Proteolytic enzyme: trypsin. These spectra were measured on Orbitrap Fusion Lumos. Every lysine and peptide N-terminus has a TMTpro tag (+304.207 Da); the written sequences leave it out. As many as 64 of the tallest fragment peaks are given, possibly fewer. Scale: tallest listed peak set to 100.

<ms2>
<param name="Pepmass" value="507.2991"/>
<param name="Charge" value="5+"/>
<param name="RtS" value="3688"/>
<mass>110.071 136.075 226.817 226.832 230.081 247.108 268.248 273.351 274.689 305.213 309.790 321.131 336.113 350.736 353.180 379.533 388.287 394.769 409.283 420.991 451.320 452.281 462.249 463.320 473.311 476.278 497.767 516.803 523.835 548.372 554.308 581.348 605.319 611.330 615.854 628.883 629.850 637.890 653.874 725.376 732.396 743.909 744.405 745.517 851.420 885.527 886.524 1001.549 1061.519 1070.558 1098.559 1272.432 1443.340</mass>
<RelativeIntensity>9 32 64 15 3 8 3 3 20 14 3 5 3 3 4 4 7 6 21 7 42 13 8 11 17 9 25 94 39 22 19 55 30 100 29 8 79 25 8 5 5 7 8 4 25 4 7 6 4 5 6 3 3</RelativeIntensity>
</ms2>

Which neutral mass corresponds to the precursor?
Neutral mass = 5 × (m/z − 1.00728) = 2531.459 Da.

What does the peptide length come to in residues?
16 residues long.

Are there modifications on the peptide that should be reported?
No reportable modification.

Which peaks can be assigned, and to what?
* 451.320 = y1
* 548.372 = y2
* 274.689 = y2^2
* 409.283 = y4^2
* 473.311 = y5^2
* 523.835 = y6^2
* 581.348 = y7^2
* 637.890 = y8^2
* 394.769 = b4^2
* 452.281 = b5^2
* 516.803 = b6^2
* 629.850 = b8^2
* 743.909 = b10^2
* 628.883 = y8-18^2
* 886.524 = b5-17
* 305.213 = whole tag
* 744.405 = b10^2 M+1

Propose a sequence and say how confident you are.
TIIRDEPELDTQLRPK, probability 99%

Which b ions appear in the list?
b4, b5, b6, b8 and b10.

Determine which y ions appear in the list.
y1, y2, y4, y5, y6, y7 and y8.

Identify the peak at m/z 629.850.
m/z 629.850, ion b8^2, the first 8 residues (TIIRDEPE), charge 2+.

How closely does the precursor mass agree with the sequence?
We calculate m/z 507.2986, so the error is +0.9 ppm.